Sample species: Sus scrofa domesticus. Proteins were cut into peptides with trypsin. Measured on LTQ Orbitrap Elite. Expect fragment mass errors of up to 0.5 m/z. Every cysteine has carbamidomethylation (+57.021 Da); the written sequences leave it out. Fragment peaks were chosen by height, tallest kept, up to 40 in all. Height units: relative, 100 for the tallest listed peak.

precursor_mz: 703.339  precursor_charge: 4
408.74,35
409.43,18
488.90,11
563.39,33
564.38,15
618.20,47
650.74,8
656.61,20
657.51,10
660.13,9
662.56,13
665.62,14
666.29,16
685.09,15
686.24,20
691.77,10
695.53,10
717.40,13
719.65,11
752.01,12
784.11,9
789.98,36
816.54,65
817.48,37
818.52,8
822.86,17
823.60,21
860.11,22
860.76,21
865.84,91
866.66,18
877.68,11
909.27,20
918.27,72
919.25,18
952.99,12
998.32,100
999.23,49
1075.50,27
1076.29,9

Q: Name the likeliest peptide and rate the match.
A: SEQVLETLHDAMHETLCPGVTDISK
Probability correct: 0.99
Runners-up: none

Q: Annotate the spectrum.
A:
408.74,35 [y8(2+)]
409.43,18 [?]
488.90,11 [y9(2+)]
563.39,33 [y5]
564.38,15 [y5 isotope]
618.20,47 [?]
650.74,8 [?]
656.61,20 [?]
657.51,10 [?]
660.13,9 [?]
662.56,13 [y6]
665.62,14 [?]
666.29,16 [?]
685.09,15 [?]
686.24,20 [b6]
691.77,10 [?]
695.53,10 [?]
717.40,13 [b19(3+)]
719.65,11 [y7]
752.01,12 [?]
784.11,9 [?]
789.98,36 [y21(3+)]
816.54,65 [y8]
817.48,37 [y8 isotope]
818.52,8 [?]
822.86,17 [?]
823.60,21 [?]
860.11,22 [?]
860.76,21 [?]
865.84,91 [y23(3+)]
866.66,18 [?]
877.68,11 [?]
909.27,20 [?]
918.27,72 [b16(2+)]
919.25,18 [?]
952.99,12 [?]
998.32,100 [b17(2+)]
999.23,49 [?]
1075.50,27 [?]
1076.29,9 [?]